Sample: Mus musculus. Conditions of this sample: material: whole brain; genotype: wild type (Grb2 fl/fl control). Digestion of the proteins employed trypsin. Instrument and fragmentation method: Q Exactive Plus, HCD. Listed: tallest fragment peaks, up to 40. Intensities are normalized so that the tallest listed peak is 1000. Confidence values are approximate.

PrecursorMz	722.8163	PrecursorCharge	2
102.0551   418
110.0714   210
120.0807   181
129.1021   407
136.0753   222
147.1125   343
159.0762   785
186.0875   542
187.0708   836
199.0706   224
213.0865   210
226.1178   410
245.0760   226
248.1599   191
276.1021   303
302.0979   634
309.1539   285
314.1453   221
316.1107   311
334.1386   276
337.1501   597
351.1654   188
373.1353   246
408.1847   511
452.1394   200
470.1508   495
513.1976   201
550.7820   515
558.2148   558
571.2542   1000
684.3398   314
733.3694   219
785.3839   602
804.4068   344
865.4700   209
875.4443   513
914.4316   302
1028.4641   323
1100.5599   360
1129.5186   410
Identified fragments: 147.1125 = y(1) +K, 248.1599 = y(2) +T, 408.1847 = y(3) +C[Carbamidomethyl], 571.2542 = y(4) +Y, 684.3398 = y(5) +I, 785.3839 = y(6) +T, 914.4316 = y(7) +E, 1028.4641 = y(8) +N, 1129.5186 = y(9) +T, 187.0708 = b(2) +DA, 316.1107 = b(3) +E, 129.1021 = y(1)-H2O, 513.1976 = b(5)-H2O, 159.0762 = a(2), 102.0551 = E immonium, 136.0753 = Y immonium
Best match: DAETNETIYC[Carbamidomethyl]TK (prob. 0.99)
Elemental formula: C59H93N15O25S
Calculated monoisotopic mass: 1443.6188 Da
Precursor mass error: -0.5 ppm
Bond coverage: 10 of 11
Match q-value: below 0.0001
Taxon: Mus musculus
Likely co-fragmented peptide: ESEPQAAADATEVK, 2+, precursor 723.34. Ions: 733.3694 = y(7), 804.4068 = y(8), 875.4443 = y(9), 1100.5599 = y(11)